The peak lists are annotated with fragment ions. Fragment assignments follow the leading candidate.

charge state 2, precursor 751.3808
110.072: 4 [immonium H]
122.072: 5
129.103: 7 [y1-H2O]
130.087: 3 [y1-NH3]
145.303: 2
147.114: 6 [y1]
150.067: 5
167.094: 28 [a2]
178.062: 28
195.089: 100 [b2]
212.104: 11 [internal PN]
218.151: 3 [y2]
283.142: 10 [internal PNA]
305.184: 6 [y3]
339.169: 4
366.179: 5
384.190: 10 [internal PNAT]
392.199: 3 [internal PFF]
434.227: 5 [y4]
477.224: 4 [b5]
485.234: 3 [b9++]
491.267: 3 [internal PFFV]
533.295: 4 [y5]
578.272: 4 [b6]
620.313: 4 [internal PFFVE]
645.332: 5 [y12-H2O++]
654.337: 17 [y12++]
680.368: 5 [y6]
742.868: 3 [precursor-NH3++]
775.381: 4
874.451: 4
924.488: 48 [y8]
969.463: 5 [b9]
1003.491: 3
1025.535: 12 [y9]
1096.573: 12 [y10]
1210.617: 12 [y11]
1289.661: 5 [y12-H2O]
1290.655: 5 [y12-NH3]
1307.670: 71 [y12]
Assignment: GHPNATPFFVESAK [confident, 99%]
Modified residues: none; Bonds covered: 11 of 13; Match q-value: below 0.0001; Precursor neutral mass: 1500.747 Da; Residues whose order the peaks leave open: G1-H2, P7-F8

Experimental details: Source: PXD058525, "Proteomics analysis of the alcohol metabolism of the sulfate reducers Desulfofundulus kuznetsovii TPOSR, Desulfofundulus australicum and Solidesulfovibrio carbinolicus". Sample details: material: cells; genotype: wild type; treatment: electron donor: methanol; dose: 20 mM; medium: sulfate basal medium with cobalt and vitamin B12; time: mid-exponential phase. Digestion was done with trypsin. Instrument: Orbitrap Exploris 480; fragmentation: HCD.